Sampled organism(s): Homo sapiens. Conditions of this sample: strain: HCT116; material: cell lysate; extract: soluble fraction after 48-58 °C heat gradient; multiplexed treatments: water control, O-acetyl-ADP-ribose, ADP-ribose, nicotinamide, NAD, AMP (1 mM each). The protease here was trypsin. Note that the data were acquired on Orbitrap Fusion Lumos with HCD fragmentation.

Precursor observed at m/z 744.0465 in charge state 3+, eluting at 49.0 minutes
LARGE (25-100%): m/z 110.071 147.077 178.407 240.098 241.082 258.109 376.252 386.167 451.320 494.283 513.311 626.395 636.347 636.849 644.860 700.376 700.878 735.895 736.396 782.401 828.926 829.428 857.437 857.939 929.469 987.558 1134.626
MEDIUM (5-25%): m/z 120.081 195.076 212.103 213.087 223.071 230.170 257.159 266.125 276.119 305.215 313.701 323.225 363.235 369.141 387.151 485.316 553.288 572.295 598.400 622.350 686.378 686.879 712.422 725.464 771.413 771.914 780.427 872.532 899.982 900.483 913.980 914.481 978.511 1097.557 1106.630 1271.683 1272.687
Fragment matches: 147.08 -> y1 | 276.12 -> y2 | 376.25 -> b1 | 513.31 -> b2 | 257.16 -> b2^2 | 626.40 -> b3 | 313.70 -> b3^2 | 725.46 -> b4 | 363.24 -> b4^2 | 872.53 -> b5 | 987.56 -> b6 | 494.28 -> b6^2 | 1134.63 -> b7 | 1271.68 -> b8 | 636.35 -> b8^2 | 700.38 -> b9^2 | 735.90 -> b10^2 | 771.41 -> b11^2 | 828.93 -> b12^2 | 857.44 -> b13^2 | 913.98 -> b14^2 | 258.11 -> y2-18 | 386.17 -> y3-18 | 387.15 -> y3-17 | 485.32 -> a2 | 598.40 -> a3 | 1106.63 -> a7 | 266.13 -> internal-HQ | 110.07 -> H immonium | 120.08 -> F immonium | 305.22 -> cleaved tag | 636.85 -> b8^2+i | 700.88 -> b9^2+i | 736.40 -> b10^2+i | 771.91 -> b11^2+i | 829.43 -> b12^2+i | 857.94 -> b13^2+i | 914.48 -> b14^2+i | 1272.69 -> b8+i
Putative peptide: (tmtpro)-AHIVFDFHQAADGIQEQ (confidence 0.99)
Elemental formula: C94[13C]7H149N25[15N]2O30
Explained intensity: 70%
Backbone bonds with an ion: 16 of 16
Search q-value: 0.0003
From protein: Adenylosuccinate synthetase isozyme 2 (ADSS2, P30520)
Position in protein: 133-149
Protein's organism: Homo sapiens
Measured neutral mass: 2229.118 Da
Cleavage: one end was not made by the enzyme
Order not shown by the fragments: none